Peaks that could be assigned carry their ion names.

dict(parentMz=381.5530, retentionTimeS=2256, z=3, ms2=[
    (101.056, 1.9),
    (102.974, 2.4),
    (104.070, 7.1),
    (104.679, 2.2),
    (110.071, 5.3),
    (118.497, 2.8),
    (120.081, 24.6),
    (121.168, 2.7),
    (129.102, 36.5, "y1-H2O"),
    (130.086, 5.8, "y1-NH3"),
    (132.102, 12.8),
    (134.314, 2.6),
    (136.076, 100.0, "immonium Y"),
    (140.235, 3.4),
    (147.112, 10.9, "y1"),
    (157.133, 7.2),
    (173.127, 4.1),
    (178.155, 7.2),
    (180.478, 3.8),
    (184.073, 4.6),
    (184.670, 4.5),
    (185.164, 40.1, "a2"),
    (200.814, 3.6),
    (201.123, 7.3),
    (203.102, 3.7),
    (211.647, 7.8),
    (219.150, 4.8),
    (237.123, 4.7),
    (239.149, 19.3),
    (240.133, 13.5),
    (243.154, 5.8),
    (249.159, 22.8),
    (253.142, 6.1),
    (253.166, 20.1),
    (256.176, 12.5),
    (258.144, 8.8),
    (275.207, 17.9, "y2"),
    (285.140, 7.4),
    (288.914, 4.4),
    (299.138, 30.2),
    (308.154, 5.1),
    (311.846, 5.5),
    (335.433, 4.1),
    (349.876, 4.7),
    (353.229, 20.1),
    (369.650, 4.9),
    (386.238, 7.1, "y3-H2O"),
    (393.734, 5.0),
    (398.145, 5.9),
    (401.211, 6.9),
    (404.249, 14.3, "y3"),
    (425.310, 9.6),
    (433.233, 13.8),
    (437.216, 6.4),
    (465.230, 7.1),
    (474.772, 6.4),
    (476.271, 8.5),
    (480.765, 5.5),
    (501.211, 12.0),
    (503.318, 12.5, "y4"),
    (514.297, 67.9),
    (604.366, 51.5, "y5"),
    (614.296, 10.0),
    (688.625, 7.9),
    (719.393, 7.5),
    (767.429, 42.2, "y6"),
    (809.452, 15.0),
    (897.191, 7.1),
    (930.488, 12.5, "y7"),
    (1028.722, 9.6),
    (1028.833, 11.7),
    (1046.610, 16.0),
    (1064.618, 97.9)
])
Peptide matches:
1) VLYYTVEKK (secure, 99%)
Modified residues: none
Molecular formula: C55H87N11O15
Precursor error: -1.0 ppm
Share of listed intensity explained: 35%
Source protein: Inositol hexakisphosphate kinase 2 (IP6K2, Q9UHH9)
Residues: 158-166
Observed mass: 1141.637 Da

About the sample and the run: The sample derives from Homo sapiens. Detergent lysis, W6/32 anti-HLA class I immunoprecipitation, acid elution, reversed-phase prefractionation pooled into two fractions (odd/even), nano-UPLC-MS/MS on Orbitrap Fusion Lumos, unspecific cleavage, label-free. Recorded for this sample: strain: Jurkat; material: cells; health: T-cell acute lymphoblastic leukemia; treatment: lysis with Triton X-100; dose: 0.113% (w/v); detergent concentration: high relative to critical micelle concentration; extract: HLA class I immunoprecipitation (W6/32); fraction: pooled odd fractions. The peptides were measured without protease digestion. The measurements were made on Orbitrap Fusion Lumos.